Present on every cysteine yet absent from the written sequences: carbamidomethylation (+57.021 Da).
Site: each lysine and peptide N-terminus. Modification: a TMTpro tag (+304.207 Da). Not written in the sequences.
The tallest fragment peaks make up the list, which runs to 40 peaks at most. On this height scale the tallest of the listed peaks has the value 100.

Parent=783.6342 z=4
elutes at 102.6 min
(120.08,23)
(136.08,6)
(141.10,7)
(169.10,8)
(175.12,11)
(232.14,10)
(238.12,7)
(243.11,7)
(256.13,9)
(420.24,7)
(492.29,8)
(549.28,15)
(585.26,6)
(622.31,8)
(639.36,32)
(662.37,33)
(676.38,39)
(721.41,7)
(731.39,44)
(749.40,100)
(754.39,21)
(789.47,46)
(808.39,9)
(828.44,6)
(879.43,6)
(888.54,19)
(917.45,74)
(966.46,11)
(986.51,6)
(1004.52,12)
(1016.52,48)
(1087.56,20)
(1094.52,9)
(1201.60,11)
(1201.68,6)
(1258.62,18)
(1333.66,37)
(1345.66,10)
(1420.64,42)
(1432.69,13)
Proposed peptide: ELELVQNAFFTDPNDQSAWFYHR
Match probability: 0.99
Modified residues: only the fixed ones
Chemical formula: C138[13C]7H204N34[15N]2O42
Calculated monoisotopic mass: 3130.5109 Da
Precursor mass error: -1.0 ppm
Source protein: Geranylgeranyl transferase type-2 subunit alpha (Rabggta, Q08602)
Residues: 211-233
Neutral mass: 3130.508 Da
Order taken from the database: E1-E3, Q6-A8, F9-D12, P13-D15, F20-H22
Ion assignments: 120.08 (immonium F), 136.08 (immonium Y), 175.12 (y1), 622.31 (y4), 676.38 (b3), 789.47 (b4), 808.39 (y5), 879.43 (y6), 888.54 (b5), 966.46 (y7), 1094.52 (y8), 1201.68 (b8), 1420.64 (y11)
Likely co-fragmented peptide: DELSPASSGNAVYDFFIGR (3+), giving 232.14 (y2), 492.29 (y4), 549.28 (b2), 639.36 (y5), 662.37 (b3), 749.40 (b4), 754.39 (y6), 917.45 (y7), 1004.52 (b7), 1016.52 (y8), 1087.56 (y9), 1201.60 (y10), 1258.62 (y11), 1333.66 (b11), 1345.66 (y12), 1432.69 (y13)

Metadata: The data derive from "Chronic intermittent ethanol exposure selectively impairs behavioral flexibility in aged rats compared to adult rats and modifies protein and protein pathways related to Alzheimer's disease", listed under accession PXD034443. The sample was sourced from Rattus norvegicus. Experimental condition: material: hippocampus; time: young adult (8 weeks old at start); tmt mix: ethanol gavage and water gavage rats; fraction: 2. Proteins were cut into peptides with trypsin. Spectra were acquired on Q Exactive HF.